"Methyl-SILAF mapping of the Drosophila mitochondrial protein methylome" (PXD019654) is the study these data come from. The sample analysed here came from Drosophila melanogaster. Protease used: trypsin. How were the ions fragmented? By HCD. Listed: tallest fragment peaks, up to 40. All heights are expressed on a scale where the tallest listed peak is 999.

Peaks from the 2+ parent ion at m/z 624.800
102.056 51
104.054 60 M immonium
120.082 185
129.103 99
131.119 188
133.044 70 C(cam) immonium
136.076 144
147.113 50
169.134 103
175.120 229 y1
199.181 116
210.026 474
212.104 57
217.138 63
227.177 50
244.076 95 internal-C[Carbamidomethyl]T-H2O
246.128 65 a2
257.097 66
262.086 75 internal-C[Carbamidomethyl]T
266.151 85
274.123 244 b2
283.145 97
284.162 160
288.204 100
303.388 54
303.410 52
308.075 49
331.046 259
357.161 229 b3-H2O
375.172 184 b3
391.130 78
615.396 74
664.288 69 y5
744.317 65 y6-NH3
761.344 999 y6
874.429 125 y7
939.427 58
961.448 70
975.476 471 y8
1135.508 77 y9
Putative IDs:
1. IC[Carbamidomethyl]TLPGMWDR, probability 99%
Formula: C54H85N15O15S2
Calculated monoisotopic mass: 1247.5791 Da
Explained intensity: 52%
Bond coverage: 6 of 9
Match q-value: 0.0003
Source protein: FI04487p (Kyat, Q8SXC2)
Residues: 261-270
Taxon: Drosophila melanogaster
Observed mass: 1247.585 Da
Stretches of unproven order: G6-D9